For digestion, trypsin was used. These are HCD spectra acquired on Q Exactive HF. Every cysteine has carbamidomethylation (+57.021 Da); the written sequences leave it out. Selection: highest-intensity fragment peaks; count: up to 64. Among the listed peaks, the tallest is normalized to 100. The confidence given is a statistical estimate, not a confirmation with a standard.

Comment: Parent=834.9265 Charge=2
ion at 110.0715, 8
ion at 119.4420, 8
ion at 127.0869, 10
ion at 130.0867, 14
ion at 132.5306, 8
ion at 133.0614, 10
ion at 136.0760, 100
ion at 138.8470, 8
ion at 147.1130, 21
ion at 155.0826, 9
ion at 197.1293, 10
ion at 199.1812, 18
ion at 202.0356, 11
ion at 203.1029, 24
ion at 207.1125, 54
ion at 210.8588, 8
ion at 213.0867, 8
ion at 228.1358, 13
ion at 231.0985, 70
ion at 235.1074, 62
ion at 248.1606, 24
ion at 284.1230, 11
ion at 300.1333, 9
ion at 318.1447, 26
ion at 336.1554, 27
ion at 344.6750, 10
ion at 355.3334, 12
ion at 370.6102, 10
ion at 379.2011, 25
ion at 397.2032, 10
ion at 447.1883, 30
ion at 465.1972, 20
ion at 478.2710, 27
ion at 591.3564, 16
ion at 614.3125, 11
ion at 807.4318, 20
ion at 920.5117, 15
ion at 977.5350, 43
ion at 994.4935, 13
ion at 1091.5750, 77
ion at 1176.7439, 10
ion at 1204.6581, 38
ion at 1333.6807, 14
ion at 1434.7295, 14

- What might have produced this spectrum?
  1. YATEINGLTDIVMTK	99%

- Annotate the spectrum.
  147.1130 y1
248.1606 y2
379.2011 y3
478.2710 y4
591.3564 y5
807.4318 y7
920.5117 y8
977.5350 y9
1091.5750 y10
1204.6581 y11
235.1074 b2
336.1554 b3
465.1972 b4
130.0867 y1-NH3
318.1447 b3-H2O
447.1883 b4-H2O
207.1125 a2
203.1029 internal TE-CO
213.0867 internal TE-H2O
228.1358 internal IN
231.0985 internal TE
136.0760 Imm-Y

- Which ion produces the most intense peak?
  It is Imm-Y at m/z 136.0760: the immonium ion of tyrosine.

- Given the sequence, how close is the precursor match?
  Compared with the calculated m/z (834.9293), the error amounts to -3.3 ppm.